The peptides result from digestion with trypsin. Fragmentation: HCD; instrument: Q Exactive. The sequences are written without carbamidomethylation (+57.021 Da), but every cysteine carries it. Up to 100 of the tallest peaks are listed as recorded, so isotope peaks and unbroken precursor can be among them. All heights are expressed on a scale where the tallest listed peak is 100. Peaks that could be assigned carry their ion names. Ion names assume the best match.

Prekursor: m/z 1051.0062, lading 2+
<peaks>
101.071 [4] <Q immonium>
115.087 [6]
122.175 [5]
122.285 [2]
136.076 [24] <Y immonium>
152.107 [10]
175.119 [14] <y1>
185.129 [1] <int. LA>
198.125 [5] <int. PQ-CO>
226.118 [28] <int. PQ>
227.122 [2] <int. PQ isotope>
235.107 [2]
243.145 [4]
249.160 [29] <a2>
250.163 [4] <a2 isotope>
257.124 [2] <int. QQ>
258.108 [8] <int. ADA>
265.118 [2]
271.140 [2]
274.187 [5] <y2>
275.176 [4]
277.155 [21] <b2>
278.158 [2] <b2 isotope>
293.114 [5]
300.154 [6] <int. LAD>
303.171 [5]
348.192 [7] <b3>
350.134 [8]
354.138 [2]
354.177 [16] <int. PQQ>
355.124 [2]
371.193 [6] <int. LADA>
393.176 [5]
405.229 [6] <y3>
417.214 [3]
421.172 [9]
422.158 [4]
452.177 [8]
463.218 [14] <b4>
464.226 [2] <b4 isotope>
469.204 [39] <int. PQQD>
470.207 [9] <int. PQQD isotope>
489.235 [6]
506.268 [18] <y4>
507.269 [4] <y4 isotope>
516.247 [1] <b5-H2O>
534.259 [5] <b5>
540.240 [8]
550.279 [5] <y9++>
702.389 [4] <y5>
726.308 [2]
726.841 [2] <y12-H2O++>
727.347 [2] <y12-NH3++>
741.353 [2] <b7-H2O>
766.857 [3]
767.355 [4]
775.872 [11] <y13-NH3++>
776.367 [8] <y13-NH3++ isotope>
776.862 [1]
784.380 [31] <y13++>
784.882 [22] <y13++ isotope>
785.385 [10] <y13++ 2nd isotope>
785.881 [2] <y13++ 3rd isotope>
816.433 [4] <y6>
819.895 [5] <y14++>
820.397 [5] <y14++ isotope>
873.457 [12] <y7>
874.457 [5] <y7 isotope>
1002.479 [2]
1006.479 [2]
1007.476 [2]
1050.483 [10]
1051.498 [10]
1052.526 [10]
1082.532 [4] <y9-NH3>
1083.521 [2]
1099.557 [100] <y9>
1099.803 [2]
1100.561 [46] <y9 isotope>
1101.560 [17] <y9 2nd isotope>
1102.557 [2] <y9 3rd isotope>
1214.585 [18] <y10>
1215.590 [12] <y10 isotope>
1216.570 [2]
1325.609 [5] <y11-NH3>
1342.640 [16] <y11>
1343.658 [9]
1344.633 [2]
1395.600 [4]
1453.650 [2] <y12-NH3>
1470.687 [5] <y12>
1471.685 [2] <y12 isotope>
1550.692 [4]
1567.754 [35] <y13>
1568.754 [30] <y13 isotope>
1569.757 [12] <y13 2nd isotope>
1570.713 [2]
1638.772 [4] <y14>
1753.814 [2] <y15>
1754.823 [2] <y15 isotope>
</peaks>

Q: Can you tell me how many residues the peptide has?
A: Residues: 18.

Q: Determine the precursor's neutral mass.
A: Computed: 2099.998 Da. Method: (m/z − 1.00728) × 2.

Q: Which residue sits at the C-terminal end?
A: Arginine, R.

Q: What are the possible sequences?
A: YLADAPQQDPEGNK[Crotonyl]TMVR, 0.99

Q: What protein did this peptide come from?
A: DNA topoisomerase 1 (topA, P06612), residues 813 to 830.

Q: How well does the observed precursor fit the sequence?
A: The theoretical m/z is 1051.0046, which gives an error of +1.5 ppm.

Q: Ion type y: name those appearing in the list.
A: y1, y2, y3, y4, y5, y6, y7, y9, y10, y11, y12, y13, y14 and y15.